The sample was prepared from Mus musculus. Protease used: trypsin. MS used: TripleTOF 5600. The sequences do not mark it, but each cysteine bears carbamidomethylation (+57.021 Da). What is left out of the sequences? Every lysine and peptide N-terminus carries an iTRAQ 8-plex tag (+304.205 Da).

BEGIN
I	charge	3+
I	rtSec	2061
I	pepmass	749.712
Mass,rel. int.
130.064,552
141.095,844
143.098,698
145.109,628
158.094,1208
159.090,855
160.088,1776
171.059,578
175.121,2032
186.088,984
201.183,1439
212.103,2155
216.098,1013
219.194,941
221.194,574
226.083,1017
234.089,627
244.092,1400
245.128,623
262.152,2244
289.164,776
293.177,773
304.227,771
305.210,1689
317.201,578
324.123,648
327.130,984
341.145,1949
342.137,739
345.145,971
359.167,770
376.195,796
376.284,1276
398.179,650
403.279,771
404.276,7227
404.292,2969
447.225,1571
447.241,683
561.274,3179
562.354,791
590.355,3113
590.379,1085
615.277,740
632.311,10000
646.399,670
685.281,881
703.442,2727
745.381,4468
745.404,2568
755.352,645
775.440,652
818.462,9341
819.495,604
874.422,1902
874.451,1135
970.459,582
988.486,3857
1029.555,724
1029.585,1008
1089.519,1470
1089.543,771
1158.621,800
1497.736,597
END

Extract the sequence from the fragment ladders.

Precursor record: m/z 749.712 | charge 3+ | neutral mass 2246.114 Da.

We read the y series from the C-terminus, starting from water plus a proton (19.018):
y1 175.121: +156.103 = R
y2 262.152: +87.031 = S
y3 376.195: +114.043 = N
y4 447.225: +71.030 = A
y5 561.274: +114.049 = N
y6 632.311: +71.037 = A
y7 745.404: +113.093 = L/I
y8 874.451: +129.047 = E
y9 988.486: +114.035 = N
y10 1089.519: +101.033 = T
Final y -> MH+: 1157.60 = a stretch that the mass alone does not identify

The b series is read from the N-terminus and starts from a proton (1.007):
b1 404.276: +403.269 = V with the terminal +304.21
b2 590.355: +186.079 = W
b3 703.442: +113.087 = L/I
b4 818.462: +115.020 = D
b6 1029.555: +211.093 = possibly N + P

Joining the ladders at b 1029.555 and y 1089.519: 129.05 = E

Sequence with mass gaps: VWLD(211.093 Da)ETNELANANSR. L = Leu or Ile.

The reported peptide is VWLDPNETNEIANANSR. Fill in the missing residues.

PN weighs 211.096, for the gap of 211.093.
The peptide's calculated mass is 2246.123 Da.

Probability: 99%
Annotated peaks: 175.12 y1, 262.15 y2, 376.20 y3, 447.23 y4, 561.27 y5, 632.31 y6, 745.40 y7, 874.45 y8, 988.49 y9, 1089.52 y10, 404.28 b1, 590.36 b2, 703.44 b3, 818.46 b4, 1029.56 b6, 1158.62 b7, 158.09 y1-NH3, 245.13 y2-NH3, 359.17 y3-NH3, 615.28 y6-NH3, 970.46 y9-H2O, 376.28 a1, 186.09 internal AN, 212.10 internal PN, 216.10 internal TN, 226.08 internal NE-H2O, 244.09 internal NE, 327.13 internal DPN, 341.15 internal PNE, 685.28 internal PNETNE, 159.09 imm(W)